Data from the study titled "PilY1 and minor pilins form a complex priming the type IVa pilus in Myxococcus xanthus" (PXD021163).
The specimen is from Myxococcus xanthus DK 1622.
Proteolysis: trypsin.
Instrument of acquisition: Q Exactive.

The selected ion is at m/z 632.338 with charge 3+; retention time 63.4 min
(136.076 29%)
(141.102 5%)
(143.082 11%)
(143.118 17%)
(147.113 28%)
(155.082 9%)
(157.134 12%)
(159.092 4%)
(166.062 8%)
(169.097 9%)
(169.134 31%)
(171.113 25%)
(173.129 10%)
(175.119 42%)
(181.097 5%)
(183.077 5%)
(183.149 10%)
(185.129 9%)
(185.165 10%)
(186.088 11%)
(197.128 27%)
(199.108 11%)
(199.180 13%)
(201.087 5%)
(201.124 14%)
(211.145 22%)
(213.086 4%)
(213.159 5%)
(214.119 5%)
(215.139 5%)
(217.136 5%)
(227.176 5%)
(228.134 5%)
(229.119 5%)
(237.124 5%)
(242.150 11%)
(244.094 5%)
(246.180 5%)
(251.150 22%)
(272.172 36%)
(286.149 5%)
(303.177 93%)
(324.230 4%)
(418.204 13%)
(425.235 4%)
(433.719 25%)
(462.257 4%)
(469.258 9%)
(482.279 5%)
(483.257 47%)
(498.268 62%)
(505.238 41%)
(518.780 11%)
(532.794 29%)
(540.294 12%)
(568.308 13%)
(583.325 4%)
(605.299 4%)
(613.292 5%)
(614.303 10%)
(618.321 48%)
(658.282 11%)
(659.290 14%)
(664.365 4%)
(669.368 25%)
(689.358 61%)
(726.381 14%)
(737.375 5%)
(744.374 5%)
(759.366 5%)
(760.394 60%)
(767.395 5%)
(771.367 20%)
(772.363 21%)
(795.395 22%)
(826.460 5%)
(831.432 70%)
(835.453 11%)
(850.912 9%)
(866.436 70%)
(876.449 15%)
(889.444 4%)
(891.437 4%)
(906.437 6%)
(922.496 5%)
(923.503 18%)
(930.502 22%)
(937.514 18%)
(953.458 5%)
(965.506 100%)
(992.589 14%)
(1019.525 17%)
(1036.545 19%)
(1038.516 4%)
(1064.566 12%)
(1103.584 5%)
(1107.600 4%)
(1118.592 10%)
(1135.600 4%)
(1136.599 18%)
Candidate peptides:
- VERPTPDAVVAAALSDQR (prob. 0.99)
Modifications: none | Calculated mass: 1893.9908 Da | Share of listed intensity explained: 55% | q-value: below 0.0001 | Source protein: Glycosyl transferase, group 1 family protein (MXAN_4712, Q1D399) | Position in protein: 299-316 | Protein's organism: Myxococcus xanthus | Order not shown by the fragments: V1-E2, R3-T5, P6-D7
Labelled peaks:
175.119 y1
303.177 y2
418.204 y3
505.238 y4
618.321 y5
689.358 y6
760.394 y7
831.432 y8
930.502 y9
229.119 b2
583.325 b5
795.395 b7
866.436 b8
433.719 b8^2
965.506 b9
483.257 b9^2
1064.566 b10
532.794 b10^2
568.308 b11^2
286.149 y2-17
1118.592 b11-17
201.124 a2
937.514 a9
143.082 internal-AA
143.118 internal-AV-28
157.134 internal-AL-28
171.113 internal-AV
181.097 internal-PT-18
185.129 internal-AL
199.108 internal-PT
213.086 internal-PD
214.119 internal-AAA
242.150 internal-VAA
244.094 internal-DQ
Another precursor seems to contribute: IHYEDIPTPVLDPEPR (3+), giving b2 251.150, y2 272.172, y4 498.268, y5 613.292, b5 658.282, y6 726.381, b6 771.367, y8 922.496